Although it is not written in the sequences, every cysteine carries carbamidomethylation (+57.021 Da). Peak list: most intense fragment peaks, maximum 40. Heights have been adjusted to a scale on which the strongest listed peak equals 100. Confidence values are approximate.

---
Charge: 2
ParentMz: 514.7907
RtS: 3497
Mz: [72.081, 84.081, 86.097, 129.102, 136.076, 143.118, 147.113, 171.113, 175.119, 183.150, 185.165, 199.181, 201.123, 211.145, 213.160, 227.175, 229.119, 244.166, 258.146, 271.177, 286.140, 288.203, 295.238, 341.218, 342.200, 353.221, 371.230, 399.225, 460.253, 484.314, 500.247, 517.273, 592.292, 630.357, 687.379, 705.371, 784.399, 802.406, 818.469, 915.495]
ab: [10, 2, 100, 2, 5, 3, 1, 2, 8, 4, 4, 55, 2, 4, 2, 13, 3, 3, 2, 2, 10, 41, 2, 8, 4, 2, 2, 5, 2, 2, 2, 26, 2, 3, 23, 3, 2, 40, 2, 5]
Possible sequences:
* LLDGIGGDLR (near certain, 99%)
Modified residues: none; Bond coverage: 8 of 9; Observed mass: 1027.567 Da; Order not shown by the fragments: G7-D8
Annotation: [(86.097, "immonium L/I"), (199.181, "a2"), (288.203, "y2"), (802.406, "y8"), (517.273, "y5"), (687.379, "y7"), (227.175, "b2"), (286.140, "internal LDG"), (175.119, "y1"), (915.495, "y9"), (399.225, "b4"), (342.200, "b3"), (630.357, "y6"), (229.119, "internal LD"), (143.118, "internal GI-CO"), (271.177, "y2-NH3"), (460.253, "y4"), (371.230, "a4"), (500.247, "y5-NH3"), (201.123, "internal LD-CO"), (784.399, "y8-H2O"), (171.113, "internal GI")]

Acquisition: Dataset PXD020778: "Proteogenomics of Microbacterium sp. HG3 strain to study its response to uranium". The sample is from Microbacterium sp. Experimental condition: strain: HG3. The digestion used trypsin. MS instrument: Q Exactive HF.